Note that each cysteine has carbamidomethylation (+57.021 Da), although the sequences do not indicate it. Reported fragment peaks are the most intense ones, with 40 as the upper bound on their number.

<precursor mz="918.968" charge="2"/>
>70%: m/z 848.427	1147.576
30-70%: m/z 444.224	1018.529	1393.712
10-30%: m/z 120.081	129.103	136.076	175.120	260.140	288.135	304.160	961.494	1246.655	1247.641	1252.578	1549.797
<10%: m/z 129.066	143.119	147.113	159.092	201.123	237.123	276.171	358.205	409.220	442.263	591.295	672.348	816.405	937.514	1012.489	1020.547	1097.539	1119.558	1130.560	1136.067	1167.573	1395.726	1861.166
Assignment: TWK(fo)FVEGLPINDFSR
Conf.: fairly confident
Close rivals: n/a
Formula: C86H125N21O24
Cleavages seen: 8 of 14
Source protein: Malate dehydrogenase, cytoplasmic (MDH1, P40925)
Measured neutral mass: 1835.921 Da
Order not shown by the fragments: T1-W2, G7-L8, P9-D12, F13-S14
What each peak is: 848.427 -> y7, 1147.576 -> y10, 1018.529 -> y9, 1393.712 -> y12, 444.224 -> b3, 120.081 -> immonium F, 1246.655 -> y11, 1549.797 -> y13, 288.135 -> b2, 260.140 -> a2, 175.120 -> y1, 591.295 -> b4, 409.220 -> y3, 159.092 -> immonium W, 1130.560 -> y10-NH3, 672.348 -> b5-H2O

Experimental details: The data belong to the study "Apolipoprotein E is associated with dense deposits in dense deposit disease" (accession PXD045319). In terms of species, the sample is from Homo sapiens. Recorded for this sample: material: laser-microdissected glomeruli (FFPE kidney biopsy). Protease: trypsin.